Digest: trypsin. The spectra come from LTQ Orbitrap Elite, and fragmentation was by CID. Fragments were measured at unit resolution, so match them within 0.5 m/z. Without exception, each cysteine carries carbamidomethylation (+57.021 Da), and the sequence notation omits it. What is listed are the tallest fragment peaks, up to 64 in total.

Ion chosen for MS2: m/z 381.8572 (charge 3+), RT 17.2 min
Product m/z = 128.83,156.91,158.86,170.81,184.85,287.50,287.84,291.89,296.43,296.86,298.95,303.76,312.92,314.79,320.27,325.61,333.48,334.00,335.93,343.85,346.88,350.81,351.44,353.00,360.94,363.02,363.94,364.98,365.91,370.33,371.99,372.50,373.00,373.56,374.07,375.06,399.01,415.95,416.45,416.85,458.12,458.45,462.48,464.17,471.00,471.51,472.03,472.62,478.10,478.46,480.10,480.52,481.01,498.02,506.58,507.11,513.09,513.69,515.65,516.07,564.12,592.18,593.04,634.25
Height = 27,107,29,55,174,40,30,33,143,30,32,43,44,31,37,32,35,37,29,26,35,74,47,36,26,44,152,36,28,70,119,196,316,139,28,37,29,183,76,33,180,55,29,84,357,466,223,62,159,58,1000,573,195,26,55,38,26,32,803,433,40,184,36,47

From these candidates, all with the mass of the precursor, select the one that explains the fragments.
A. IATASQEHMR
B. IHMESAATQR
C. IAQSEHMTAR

IAQSEHMTAR, option C.

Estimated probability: 0.95
What each peak is:
480.10 y8²⁺
515.65 y9²⁺
373.00 y6²⁺
478.10 y4